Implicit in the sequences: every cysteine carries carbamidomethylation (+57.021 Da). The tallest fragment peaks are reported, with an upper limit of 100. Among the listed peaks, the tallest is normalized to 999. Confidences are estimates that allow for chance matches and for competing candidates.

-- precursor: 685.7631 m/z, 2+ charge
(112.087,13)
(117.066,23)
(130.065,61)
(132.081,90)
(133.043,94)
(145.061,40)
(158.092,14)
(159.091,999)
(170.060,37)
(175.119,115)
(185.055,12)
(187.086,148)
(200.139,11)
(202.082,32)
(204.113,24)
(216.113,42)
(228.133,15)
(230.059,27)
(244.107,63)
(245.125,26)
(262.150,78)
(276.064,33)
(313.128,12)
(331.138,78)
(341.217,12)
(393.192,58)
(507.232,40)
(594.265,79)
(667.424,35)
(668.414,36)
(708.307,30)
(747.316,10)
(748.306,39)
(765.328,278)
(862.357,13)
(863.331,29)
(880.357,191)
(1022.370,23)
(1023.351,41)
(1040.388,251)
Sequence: SGWCDGNSNMSR - high
PTMs: only the fixed ones
Formula: C52H79N19O21S2
Calculated mass: 1369.5139 Da
Precursor mass error: -1.7 ppm
Matched intensity: 84%
From protein: Plakophilin-1 (PKP1, Q13835)
Residues: 384-395
Protein's organism: Homo sapiens
Specificity: one end was not made by the enzyme
Order not shown by the fragments: S1-G2
Peaks accounted for: imm(R-NH3) = 112.087, a2 = 117.066, imm(C(cam)) = 133.043, b2 = 145.061, y1-NH3 = 158.092, imm(W) = 159.091, y1 = 175.119, internal-NS = 202.082, internal-GW-CO = 216.113, internal-GW = 244.107, y2-NH3 = 245.125, y2 = 262.150, internal-CD = 276.064, b3-H2O = 313.128, b3 = 331.138, y3 = 393.192, y4 = 507.232, y5 = 594.265, y6 = 708.307, y7-H2O = 747.316, y7-NH3 = 748.306, y7 = 765.328, y8-NH3 = 863.331, y8 = 880.357, y9-H2O = 1022.370, y9-NH3 = 1023.351, y9 = 1040.388

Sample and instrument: Organism(s): Homo sapiens. The sample: material: skin, hip. Proteins were cut into peptides with trypsin. The peptides were measured on LTQ Orbitrap Velos.